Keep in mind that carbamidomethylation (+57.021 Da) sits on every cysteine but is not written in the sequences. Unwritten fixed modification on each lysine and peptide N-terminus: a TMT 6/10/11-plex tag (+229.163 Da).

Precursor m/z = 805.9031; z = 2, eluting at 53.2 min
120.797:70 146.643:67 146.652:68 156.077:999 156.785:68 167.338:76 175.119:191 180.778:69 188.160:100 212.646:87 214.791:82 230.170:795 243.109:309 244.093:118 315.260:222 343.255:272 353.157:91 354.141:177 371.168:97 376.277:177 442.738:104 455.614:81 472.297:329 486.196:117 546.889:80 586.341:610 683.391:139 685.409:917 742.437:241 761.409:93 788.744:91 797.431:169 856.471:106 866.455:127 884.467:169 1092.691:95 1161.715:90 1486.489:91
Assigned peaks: 156.077 = y1 +H, 243.109 = y2 +S, 371.168 = y3 +Q, 486.196 = y4 +D, 343.255 = b1 +I, 472.297 = b2 +E, 586.341 = b3 +N, 683.391 = b4 +P, 797.431 = b5 +N, 884.467 = b6 +S, 353.157 = y3-H2O, 354.141 = y3-NH3, 866.455 = b6-H2O, 315.260 = a1, 856.471 = a6, 244.093 = int EN, 230.170 = tag ion
First choice: IENPNSLQDQSH 99%
PTMs: only the fixed ones
Elemental formula: C64[13C]4H108N19[15N]O25
Explained intensity: 62%
Cleavages seen: 10 of 11
Protein: Ankyrin-2 (Ank2, Q8C8R3)
Organism: Mus musculus
Precursor neutral mass: 1609.792 Da
Peptide ends: one end was not made by the enzyme
Stretches of unproven order: L7-Q8

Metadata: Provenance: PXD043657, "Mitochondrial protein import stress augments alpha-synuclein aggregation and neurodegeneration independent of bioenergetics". Sample organism: Mus musculus. Digest: trypsin. The instrument was Orbitrap Fusion Lumos.